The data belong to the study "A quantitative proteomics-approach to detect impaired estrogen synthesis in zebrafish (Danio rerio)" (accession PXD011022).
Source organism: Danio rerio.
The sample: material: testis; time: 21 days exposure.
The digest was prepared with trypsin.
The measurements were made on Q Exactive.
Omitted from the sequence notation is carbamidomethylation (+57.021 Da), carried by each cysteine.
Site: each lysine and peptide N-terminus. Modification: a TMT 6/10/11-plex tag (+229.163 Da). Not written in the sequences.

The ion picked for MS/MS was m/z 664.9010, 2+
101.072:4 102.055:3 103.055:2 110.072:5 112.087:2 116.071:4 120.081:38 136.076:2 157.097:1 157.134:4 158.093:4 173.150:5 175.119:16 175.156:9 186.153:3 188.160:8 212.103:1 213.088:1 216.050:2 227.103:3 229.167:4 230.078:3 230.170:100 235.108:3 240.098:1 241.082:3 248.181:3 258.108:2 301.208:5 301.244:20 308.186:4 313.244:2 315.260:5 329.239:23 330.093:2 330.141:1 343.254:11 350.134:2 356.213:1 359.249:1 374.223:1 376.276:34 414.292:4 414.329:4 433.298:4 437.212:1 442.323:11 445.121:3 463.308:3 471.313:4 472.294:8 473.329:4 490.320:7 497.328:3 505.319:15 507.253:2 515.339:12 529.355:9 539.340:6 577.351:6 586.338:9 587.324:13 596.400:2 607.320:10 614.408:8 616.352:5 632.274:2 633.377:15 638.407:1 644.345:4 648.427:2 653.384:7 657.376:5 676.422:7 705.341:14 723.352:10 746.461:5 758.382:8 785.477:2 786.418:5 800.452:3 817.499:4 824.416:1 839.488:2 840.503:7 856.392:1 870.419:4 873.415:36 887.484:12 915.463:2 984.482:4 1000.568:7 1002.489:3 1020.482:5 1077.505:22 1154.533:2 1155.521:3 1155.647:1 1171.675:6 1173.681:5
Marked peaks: 376.276 [y1 +K], 490.320 [y2 +N], 653.384 [y3 +Y], 800.452 [y4 +F], 887.484 [y5 +S], 1000.568 [y6 +I], 329.239 [b1 +V], 442.323 [b2 +I], 529.355 [b3 +S], 676.422 [b4 +F], 839.488 [b5 +Y], 359.249 [y1-NH3], 301.244 [a1], 414.329 [a2], 648.427 [a4], 120.081 [imm(F)], 136.076 [imm(Y)], 230.170 [whole tag]
Top candidate: VISFYNK (99%)
Modified residues: only the fixed ones | Formula: C58[13C]8H103N11[15N]2O15 | Monoisotopic mass: 1327.7906 Da | Mass error: -2.3 ppm | Intensity explained: 40% | Bonds covered: 6 of 6 | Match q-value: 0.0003 | Source protein: Collagen alpha-1(XII) chain (col12a1a, A0AB32TBL0) | Location: 2619-2625 | Organism: Danio rerio | Precursor neutral mass: 1327.787 Da | Stretches of unproven order: none